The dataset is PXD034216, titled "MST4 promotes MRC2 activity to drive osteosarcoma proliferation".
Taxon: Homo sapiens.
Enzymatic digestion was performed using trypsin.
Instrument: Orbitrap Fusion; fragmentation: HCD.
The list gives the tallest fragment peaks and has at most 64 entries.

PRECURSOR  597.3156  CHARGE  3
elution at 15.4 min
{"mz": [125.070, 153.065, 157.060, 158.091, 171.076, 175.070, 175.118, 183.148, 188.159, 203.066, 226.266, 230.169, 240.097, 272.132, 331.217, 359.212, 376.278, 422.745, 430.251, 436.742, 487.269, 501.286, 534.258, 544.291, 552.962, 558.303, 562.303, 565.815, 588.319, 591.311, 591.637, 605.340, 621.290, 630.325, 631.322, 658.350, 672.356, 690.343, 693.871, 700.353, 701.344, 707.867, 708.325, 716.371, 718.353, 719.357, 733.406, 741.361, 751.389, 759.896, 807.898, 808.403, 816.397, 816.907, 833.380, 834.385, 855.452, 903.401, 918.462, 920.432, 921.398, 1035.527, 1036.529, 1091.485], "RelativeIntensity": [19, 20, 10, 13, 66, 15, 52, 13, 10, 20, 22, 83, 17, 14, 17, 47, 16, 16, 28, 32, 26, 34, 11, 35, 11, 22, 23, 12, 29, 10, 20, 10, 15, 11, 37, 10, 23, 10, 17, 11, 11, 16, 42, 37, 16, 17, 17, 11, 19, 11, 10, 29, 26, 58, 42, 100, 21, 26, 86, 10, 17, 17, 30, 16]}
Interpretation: [TMT6plex]-EAASQRPLSSSASNR (secure)
Molecular formula: C69[13C]4H125N24[15N]O27; Calculated mass: 1788.9281 Da; Bonds covered: 13 of 14; Protein match: E3 ubiquitin-protein ligase HECTD1 (HECTD1, Q9ULT8); Location: 1501-1515; Precursor neutral mass: 1788.925 Da; Order not fixed by the main ion series: P7-L8
Fragment assignments:
- 918.462: y9
- 230.169: whole tag
- 175.118: y1
- 359.212: b1
- 708.325: y7
- 716.371: b5
- 501.286: b3
- 436.742: b6^2+
- 588.319: b4
- 808.403: b14^2+
- 430.251: b2
- 672.356: b11^2+
- 855.452: b6-NH3
- 591.637: p-NH3^3+
- 751.389: b13^2+
- 331.217: a1
- 707.867: b12^2+
- 621.290: y6
- 272.132: y2-NH3
- 158.091: y1-NH3
- 534.258: y5
- 591.311: p-H2O^3+